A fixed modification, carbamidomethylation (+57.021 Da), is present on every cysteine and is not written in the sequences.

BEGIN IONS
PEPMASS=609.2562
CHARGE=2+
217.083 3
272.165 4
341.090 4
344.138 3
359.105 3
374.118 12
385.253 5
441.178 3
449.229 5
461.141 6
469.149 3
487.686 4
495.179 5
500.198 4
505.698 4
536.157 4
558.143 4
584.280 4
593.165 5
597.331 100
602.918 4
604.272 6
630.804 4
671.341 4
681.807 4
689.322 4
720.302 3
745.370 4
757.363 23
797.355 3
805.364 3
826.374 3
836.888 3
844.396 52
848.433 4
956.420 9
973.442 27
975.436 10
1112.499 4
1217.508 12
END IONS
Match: DEESCPDLPR (very high)
PTMs: only the fixed ones
Molecular formula: C48H76N14O21S
Share of listed intensity explained: 66%
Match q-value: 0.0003
From protein: Collagen alpha-1(XIV) chain (Col14a1, Q80X19)
Protein positions: 1441-1450
Organism: Mus musculus
Measured neutral mass: 1216.498 Da
Annotation: a_2 (217.083), b_3 (374.118), y_3 (385.253), y_5 (597.331), y_6 (757.363), y_7-H2O (826.374), y_7 (844.396), y_8-NH3 (956.420), y_8 (973.442), precursor (1217.508)

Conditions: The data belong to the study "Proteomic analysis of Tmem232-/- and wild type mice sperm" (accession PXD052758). Species: Mus musculus. Sample conditions: material: sperm from caudal epididymis; time: 8 weeks old; multiplexed genotypes: Tmem232 knockout and wild type. Enzymatic digestion was performed using trypsin. Measured on timsTOF Pro. Processing: isotope clusters collapsed and converted to charge 1; other peaks left as measured.